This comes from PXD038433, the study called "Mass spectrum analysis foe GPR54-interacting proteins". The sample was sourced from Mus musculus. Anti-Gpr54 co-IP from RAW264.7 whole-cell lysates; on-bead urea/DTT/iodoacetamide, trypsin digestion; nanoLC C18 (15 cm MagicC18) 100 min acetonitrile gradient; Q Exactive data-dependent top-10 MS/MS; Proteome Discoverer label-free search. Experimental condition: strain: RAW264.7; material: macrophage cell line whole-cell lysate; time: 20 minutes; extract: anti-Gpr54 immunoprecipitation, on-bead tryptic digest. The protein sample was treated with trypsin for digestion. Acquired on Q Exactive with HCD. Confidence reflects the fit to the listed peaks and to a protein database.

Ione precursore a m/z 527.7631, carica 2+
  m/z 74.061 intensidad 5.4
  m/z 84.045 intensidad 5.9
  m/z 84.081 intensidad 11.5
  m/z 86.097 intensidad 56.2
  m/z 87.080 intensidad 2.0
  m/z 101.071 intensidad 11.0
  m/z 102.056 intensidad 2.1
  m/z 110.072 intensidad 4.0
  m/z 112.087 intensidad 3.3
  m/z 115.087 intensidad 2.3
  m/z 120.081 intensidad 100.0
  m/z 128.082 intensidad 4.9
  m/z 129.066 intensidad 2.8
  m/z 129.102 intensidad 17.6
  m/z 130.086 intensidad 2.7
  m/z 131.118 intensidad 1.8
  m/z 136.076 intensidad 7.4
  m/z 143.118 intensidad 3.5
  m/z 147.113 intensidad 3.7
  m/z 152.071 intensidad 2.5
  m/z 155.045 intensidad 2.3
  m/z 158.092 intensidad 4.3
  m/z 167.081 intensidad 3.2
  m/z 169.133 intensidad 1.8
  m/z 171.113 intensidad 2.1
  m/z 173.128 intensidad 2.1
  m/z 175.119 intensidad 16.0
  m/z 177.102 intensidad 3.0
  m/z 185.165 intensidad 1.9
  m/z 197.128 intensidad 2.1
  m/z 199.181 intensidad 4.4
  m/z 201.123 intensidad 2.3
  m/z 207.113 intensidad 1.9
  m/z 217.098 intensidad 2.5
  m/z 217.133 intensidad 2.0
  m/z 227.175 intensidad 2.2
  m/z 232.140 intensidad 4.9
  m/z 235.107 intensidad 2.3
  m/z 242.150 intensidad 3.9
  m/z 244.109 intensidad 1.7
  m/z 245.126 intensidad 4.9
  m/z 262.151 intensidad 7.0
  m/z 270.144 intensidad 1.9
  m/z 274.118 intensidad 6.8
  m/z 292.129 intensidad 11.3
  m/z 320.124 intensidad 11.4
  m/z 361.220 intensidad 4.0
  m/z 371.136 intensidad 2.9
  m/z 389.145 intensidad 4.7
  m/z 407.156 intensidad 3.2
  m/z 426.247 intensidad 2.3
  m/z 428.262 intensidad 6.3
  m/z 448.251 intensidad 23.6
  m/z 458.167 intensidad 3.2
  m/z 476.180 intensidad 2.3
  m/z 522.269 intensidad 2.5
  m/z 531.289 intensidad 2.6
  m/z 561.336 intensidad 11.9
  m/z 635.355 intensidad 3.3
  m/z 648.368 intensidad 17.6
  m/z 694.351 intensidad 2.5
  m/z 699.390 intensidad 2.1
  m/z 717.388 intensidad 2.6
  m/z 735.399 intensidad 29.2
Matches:
* [+27.9949]-SGFSSISVSR: strong
Modifications: formylation on the N-terminus
Error: +2.4 ppm
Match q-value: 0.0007
Protein: Keratin, type II cytoskeletal 6B (KRT6B, P04259)
Protein's organism: Homo sapiens
Order taken from the database: S1-F3
Peak annotations:
- 86.097: imm. L/I
- 112.087: imm. R-NH3
- 120.081: imm. F
- 155.045: b2-H2O+
- 158.092: y1-NH3+
- 173.128: SI-CO internal
- 175.119: y1+
- 201.123: SI internal
- 207.113: FS-CO internal
- 217.098: FS-H2O internal
- 235.107: FS internal
- 245.126: y2-NH3+
- 262.151: y2+
- 292.129: a3+
- 320.124: b3+
- 361.220: y3+
- 389.145: b4-H2O+
- 407.156: b4+
- 448.251: y4+
- 476.180: b5-H2O+
- 561.336: y5+
- 648.368: y6+
- 717.388: y7-H2O+
- 735.399: y7+